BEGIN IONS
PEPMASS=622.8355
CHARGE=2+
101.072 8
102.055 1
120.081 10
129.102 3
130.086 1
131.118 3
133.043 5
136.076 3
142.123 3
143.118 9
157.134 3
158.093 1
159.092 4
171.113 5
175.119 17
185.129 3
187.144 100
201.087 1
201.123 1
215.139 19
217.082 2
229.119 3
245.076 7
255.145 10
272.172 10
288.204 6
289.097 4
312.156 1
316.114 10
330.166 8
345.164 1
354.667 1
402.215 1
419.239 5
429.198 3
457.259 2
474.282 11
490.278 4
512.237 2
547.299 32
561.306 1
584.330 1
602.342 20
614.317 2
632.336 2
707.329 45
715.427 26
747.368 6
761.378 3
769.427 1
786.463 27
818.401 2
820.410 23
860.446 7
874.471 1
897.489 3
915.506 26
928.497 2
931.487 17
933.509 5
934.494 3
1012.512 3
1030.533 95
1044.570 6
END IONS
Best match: TLDEALQWLR (0.99)
Chemical formula: C56H89N15O17 | Monoisotopic mass: 1243.6561 Da | Intensity explained: 63% | Bonds covered: 8 of 9 | Order not fixed by the main ion series: T1-L2
Peak annotations:
ion	m/z
y1	175.119
y2	288.204
y3	474.282
y4	602.342
y5	715.427
y6	786.463
y7	915.506
y8	1030.533
b2	215.139
b3	330.166
y1-17	158.093
y3-17	457.259
y4-18	584.330
y7-18	897.489
b3-18	312.156
b5-18	512.237
a2	187.144
precursor-17^2+	614.317
int. AL-28	157.134
int. AL	185.129
int. EA	201.087
int. LD-28	201.123
int. DE-28	217.082
int. LD	229.119
int. DE	245.076
int. DEA	316.114
int. LDEA	429.198
imm Q	101.072
imm E	102.055
imm W	159.092

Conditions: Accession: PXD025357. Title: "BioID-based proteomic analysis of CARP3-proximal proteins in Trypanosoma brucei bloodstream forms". Biological source: Trypanosoma brucei. Experimental condition: material: cells; time: bloodstream form. The peptides come from proteins digested with trypsin. The measurements were made on Q Exactive. Note that fragments of known charge are reported as if singly charged.